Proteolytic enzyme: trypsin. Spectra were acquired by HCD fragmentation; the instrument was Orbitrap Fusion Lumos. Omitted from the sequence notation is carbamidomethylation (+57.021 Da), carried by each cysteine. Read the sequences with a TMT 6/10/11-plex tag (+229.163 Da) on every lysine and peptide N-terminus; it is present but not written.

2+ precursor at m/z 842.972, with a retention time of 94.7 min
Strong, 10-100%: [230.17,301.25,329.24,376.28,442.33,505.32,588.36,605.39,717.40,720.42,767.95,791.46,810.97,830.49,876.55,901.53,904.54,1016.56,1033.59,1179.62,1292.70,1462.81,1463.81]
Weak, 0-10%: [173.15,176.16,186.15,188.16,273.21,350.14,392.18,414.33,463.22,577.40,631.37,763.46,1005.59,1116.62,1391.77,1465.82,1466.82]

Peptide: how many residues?
10 residues in total.

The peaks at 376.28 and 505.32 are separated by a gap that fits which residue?
A residue mass of 129.04, that of glutamate (E), matches the observed gap of 129.04.

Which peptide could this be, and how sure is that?
VIYDAIEM[Oxidation]EK (confidence 99%)

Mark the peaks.
230.17,cleaved tag
301.25,a1+
329.24,b1+
350.14,internal YDA
376.28,y1+
392.18,internal IYD
414.33,a2+
442.33,b2+
463.22,internal IYDA
505.32,y2+
577.40,a3+
588.36,y3-CH4SO+
605.39,b3+
717.40,y4-CH4SO+
720.42,b4+
763.46,a5+
791.46,b5+
810.97,prec-CH4SO++
830.49,y5-CH4SO+
876.55,a6+
901.53,y6-CH4SO+
904.54,b6+
1005.59,a7+
1016.56,y7-CH4SO+
1033.59,b7+
1116.62,b8-CH4SO+
1179.62,y8-CH4SO+
1292.70,y9-CH4SO+

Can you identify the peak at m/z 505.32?
You are looking at y2+ at m/z 505.32, which corresponds to the last 2 residues (EK), charge 1+.

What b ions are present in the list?
b1, b2, b3, b4, b5, b6 and b7.

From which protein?
UspA domain protein (Dhaf_4616, B8FXL6), residues 49 to 58.